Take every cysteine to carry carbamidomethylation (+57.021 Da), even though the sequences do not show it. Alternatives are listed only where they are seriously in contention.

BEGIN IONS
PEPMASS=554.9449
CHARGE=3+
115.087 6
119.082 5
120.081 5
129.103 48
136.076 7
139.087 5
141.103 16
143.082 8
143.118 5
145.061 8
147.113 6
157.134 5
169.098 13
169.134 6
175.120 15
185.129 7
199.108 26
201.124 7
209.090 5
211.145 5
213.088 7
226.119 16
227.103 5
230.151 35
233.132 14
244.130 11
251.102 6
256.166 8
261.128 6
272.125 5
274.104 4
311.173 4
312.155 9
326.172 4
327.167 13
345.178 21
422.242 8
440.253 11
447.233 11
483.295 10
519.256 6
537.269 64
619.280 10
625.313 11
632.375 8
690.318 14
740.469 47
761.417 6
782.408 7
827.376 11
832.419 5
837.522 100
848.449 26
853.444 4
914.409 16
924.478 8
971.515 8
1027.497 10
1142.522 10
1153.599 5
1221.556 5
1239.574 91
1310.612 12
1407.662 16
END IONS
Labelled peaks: 115.087 a2 | 143.082 b2 | 175.120 y1 | 256.166 b3 | 274.104 int. DGT | 326.172 int. PDL | 447.233 y5 | 619.280 y7 | 690.318 y8 | 827.376 y9 | 914.409 y10 | 1027.497 y11 | 1142.522 y12 | 1221.556 y13-H2O | 1239.574 y13 | 1310.612 y14 | 1407.662 y15
Best match: AALPAPDLSHAGDGTGGR (almost certain, 99%)
Formula: C69H111N23O25; Monoisotopic mass: 1661.8121 Da; Matched intensity: 27%; Protein match: Tyrocidine synthase 3 (tycC3, A0ABY3YY77); Residues: 897-914; Organism: Streptomyces rimosus; Neutral mass: 1661.813 Da; Residues whose order the peaks leave open: G12-D13, G14-G17

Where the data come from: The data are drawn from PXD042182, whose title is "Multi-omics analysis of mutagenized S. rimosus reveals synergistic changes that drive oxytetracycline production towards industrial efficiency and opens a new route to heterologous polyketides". Organism: Streptomyces rimosus subsp. rimosus. The sample: material: cells. Enzyme used for proteolysis: trypsin. Instrument of acquisition: Q Exactive HF. Fragment m/z values are singly charged equivalents where a charge could be assigned, and as recorded otherwise.